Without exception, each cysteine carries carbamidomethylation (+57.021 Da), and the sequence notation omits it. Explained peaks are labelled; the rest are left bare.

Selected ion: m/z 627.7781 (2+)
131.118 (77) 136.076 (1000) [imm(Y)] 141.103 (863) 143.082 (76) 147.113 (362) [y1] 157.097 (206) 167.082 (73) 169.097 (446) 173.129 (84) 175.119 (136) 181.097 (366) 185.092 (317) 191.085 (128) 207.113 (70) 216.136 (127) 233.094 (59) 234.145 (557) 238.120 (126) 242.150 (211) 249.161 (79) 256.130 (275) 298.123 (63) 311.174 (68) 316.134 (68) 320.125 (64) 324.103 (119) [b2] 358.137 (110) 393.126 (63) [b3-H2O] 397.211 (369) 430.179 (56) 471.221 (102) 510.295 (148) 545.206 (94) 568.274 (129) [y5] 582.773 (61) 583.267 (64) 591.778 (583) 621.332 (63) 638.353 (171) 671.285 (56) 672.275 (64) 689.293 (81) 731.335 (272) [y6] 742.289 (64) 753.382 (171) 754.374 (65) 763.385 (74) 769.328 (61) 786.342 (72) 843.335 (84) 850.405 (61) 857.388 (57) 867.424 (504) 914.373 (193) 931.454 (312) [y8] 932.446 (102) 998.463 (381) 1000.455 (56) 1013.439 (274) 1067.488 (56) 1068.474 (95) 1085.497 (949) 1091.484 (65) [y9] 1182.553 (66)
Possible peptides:
1. YCSIYGSNYK	very strong
Elemental formula: C56H79N13O18S
Bond coverage: 5 of 9
Stretches of unproven order: S3-I4, G6-Y9
Likely interfering peptide: APSMNDQLYSK [z=2] - b2 169.097, y2 234.145, b3 256.130, y3 397.211, y4 510.295, y5 638.353, y6 753.382, b8 857.388, y7 867.424, y8 998.463, y9 1085.497, y10 1182.553

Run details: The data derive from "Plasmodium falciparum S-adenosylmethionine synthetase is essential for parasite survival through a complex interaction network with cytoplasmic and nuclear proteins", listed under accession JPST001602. The sample: organism: Plasmodium falciparum; strain: NF54; extract: streptavidin pull-down of biotinylated proteins; method: nanoLC-MS/MS Orbitrap Exploris 480 DDA positive mode. enzyme=trypsin. Fragmentation was carried out by HCD.